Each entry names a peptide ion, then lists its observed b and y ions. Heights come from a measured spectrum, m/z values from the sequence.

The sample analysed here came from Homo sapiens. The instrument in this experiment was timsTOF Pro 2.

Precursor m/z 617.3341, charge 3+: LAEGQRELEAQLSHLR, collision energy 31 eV
1097.559, 8 "b10"; 1026.521, 80 "b9"; 868.956, 18 "y15^2"; 833.437, 36 "y14^2"
784.395, 51 "b7"; 768.916, 100 "y13^2"; 753.437, 20 "y6"; 713.370, 65 "b13^2"
512.294, 42 "y4"

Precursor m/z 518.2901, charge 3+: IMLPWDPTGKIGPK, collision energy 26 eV
1098.594, 40 "y10"; 912.515, 31 "y9"; 797.488, 38 "y8"; 720.389, 43 "y13^2"
700.435, 43 "y7"; 655.352, 100 "b12^2"; 654.869, 81 "y12^2"; 598.327, 52 "y11^2"
549.801, 16 "y10^2"; 456.761, 30 "y9^2"; 414.271, 9 "y4"; 399.248, 40 "y8^2"
245.132, 58 "b2"

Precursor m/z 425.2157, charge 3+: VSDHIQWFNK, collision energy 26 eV
972.505, 28 "y7"; 866.416, 64 "b7"; 835.446, 54 "y6"; 722.362, 30 "y5"
680.336, 38 "b6"; 594.303, 46 "y4"; 587.786, 70 "y9^2"; 564.267, 39 "b9^2"
552.278, 41 "b5"; 544.270, 37 "y8^2"; 507.246, 23 "b8^2"; 486.756, 63 "y7^2"
439.194, 19 "b4"; 408.224, 34 "y3"; 261.156, 100 "y2"

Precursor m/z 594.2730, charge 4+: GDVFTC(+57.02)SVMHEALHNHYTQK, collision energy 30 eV
1377.666, 32 "y11"; 1240.607, 44 "y10"; 1111.564, 15 "y9"; 978.446, 39 "y16^2"
927.922, 53 "y15^2"; 927.443, 16 "y7"; 847.907, 66 "y14^2"; 792.850, 46 "b14^2"
790.384, 44 "y6"; 754.857, 100 "y12^2"; 724.321, 56 "b13^2"; 689.337, 64 "y11^2"
676.341, 40 "y5"; 632.260, 64 "b11^2"; 620.807, 34 "y10^2"; 539.282, 39 "y4"
464.225, 50 "y7^2"; 395.696, 60 "y6^2"; 376.219, 54 "y3"; 272.124, 37 "b3"

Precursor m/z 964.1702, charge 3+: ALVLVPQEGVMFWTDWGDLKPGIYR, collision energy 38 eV
1606.801, 2 "y13"; 1420.722, 3 "y12"; 1353.691, 2 "y23^2"; 1319.674, 4 "y11"
1304.157, 8 "y22^2"; 1247.615, 18 "y21^2"; 1204.647, 4 "y10"; 1198.081, 100 "y20^2"
1149.554, 4 "y19^2"; 1137.634, 1 "b11"; 1085.525, 7 "y18^2"; 1021.004, 10 "y17^2"
1018.568, 5 "y9"; 1006.593, 1 "b10"; 992.493, 4 "y16^2"; 961.547, 2 "y8"
942.959, 3 "y15^2"; 877.438, 2 "y14^2"; 850.503, 5 "b8"; 846.520, 11 "y7"
803.904, 5 "y13^2"; 733.436, 4 "y6"; 721.461, 1 "b7"; 710.865, 4 "y12^2"
660.341, 4 "y11^2"; 605.341, 22 "y5"; 602.827, 8 "y10^2"; 593.402, 3 "b6"
508.288, 3 "y4"; 496.349, 59 "b5"; 423.763, 7 "y7^2"; 397.281, 46 "b4"
338.182, 8 "y2"; 284.197, 30 "b3"

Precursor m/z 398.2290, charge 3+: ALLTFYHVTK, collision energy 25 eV
895.467, 12 "y7"; 794.420, 60 "y6"; 647.351, 77 "y5"; 484.288, 100 "y4"
448.237, 74 "y7^2"; 347.229, 95 "y3"

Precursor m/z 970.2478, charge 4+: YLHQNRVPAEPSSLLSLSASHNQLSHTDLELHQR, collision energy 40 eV
1235.613, 7 "y10"; 1208.617, 16 "b10"; 1201.614, 19 "b22^2"; 1143.583, 50 "y20^2"
1087.041, 49 "y19^2"; 1011.522, 41 "y8"; 986.983, 55 "y17^2"; 953.513, 100 "b17^2"
943.467, 57 "y16^2"; 911.485, 82 "b7"; 910.474, 33 "y7"; 896.971, 35 "b16^2"
864.432, 28 "y14^2"; 853.455, 28 "b15^2"; 812.416, 18 "b6"; 796.913, 60 "b14^2"
795.447, 19 "y6"; 696.855, 65 "b12^2"; 604.812, 42 "b10^2"; 553.320, 60 "y4"
540.291, 64 "b9^2"; 456.246, 33 "b7^2"; 440.236, 57 "y3"

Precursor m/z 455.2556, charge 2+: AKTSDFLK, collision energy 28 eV
838.467, 22 "y7"; 710.372, 100 "y6"; 650.314, 12 "b6"; 609.324, 50 "y5"
522.292, 77 "y4"; 503.246, 43 "b5"; 407.265, 32 "y3"; 388.219, 4 "b4"
301.187, 42 "b3"; 260.197, 49 "y2"